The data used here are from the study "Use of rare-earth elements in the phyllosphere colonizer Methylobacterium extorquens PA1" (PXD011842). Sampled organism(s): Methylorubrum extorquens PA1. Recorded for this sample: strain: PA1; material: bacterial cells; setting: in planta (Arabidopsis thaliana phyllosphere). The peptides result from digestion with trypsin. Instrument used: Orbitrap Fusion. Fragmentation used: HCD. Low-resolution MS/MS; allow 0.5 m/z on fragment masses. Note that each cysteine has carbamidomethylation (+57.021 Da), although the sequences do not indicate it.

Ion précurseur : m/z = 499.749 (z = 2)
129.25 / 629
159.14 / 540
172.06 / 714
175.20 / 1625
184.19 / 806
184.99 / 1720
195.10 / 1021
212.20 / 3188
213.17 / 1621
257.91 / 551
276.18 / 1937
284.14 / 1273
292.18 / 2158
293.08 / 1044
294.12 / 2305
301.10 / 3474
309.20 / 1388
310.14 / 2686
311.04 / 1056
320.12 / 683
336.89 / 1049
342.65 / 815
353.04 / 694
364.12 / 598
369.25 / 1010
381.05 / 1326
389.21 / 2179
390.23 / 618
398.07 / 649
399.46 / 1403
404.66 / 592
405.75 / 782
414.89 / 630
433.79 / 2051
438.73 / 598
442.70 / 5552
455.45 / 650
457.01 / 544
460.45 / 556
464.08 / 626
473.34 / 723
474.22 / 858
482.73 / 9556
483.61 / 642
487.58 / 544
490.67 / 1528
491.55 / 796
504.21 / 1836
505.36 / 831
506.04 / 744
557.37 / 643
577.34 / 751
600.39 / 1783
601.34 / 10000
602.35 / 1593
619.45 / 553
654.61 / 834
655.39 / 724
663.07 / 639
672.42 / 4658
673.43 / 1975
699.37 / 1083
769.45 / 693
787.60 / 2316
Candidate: NPDAPDITR
Certainty: very strong
Next best: nothing close
Mods: none | Elemental formula: C41H67N13O16 | Explained intensity: 52% | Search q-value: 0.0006 | Observed mass: 997.483 Da | Order not fixed by the main ion series: none
Assignments: {"175.20": "y1+", "184.19": "a2+", "195.10": "b2-NH3+", "212.20": "b2+", "276.18": "y2+", "301.10": "y5++", "309.20": "b3-H2O+", "310.14": "b3-NH3+", "336.89": "y6++", "389.21": "y3+", "390.23": "y3+ isotope", "398.07": "b4+", "442.70": "y8++", "490.67": "precursor-H2O++", "504.21": "y4+", "505.36": "y4+ isotope", "601.34": "y5+", "602.35": "y5+ isotope", "672.42": "y6+", "673.43": "y6+ isotope", "769.45": "y7-H2O+", "787.60": "y7+"}